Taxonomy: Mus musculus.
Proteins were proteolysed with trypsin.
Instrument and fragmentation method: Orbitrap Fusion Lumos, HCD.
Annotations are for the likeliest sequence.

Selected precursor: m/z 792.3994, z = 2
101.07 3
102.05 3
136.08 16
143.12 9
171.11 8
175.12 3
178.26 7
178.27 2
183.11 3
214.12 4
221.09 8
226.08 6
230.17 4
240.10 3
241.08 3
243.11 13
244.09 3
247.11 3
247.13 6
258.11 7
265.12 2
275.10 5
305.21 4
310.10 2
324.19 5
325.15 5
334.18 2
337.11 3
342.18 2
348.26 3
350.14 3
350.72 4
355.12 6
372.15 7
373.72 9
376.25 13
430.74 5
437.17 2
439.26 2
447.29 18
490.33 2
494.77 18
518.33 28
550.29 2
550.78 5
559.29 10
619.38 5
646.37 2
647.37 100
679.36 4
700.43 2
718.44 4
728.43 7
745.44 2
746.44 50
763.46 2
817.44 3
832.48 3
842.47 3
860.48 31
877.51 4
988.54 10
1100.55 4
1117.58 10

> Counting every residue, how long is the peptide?
A total of 12 residues.

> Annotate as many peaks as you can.
ion	m/z
y2 +LD	247.13
b1 +(+304.21)-A	376.25
b2 +A	447.29
b3 +A	518.33
b4 +E	647.37
b5 +V	746.44
b6 +N	860.48
b7 +Q	988.54
b8 +E	1117.58
b5-H2O	728.43
b6-H2O	842.47
b8-NH3	1100.55
a1	348.26
a3	490.33
a4	619.38
a5	718.44
a6	832.48
internal GL-CO	143.12
internal GL	171.11
internal VN	214.12
internal YG	221.09
internal QE-H2O	240.10
internal NQ	243.11
internal QE	258.11
internal YGL	334.18
internal VNQ	342.18
internal EYG	350.14
internal NQE	372.15
imm Q	101.07
imm E	102.05
imm Y	136.08
cleaved tag	305.21

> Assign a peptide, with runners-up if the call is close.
{"(+304.21)-AAAEVNQEYGLD": "very strong, 99%"}

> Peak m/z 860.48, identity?
The annotation at m/z 860.48 is b6, which stands for the first 6 residues (AAAEVN), charge 1+.

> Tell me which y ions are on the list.
y2.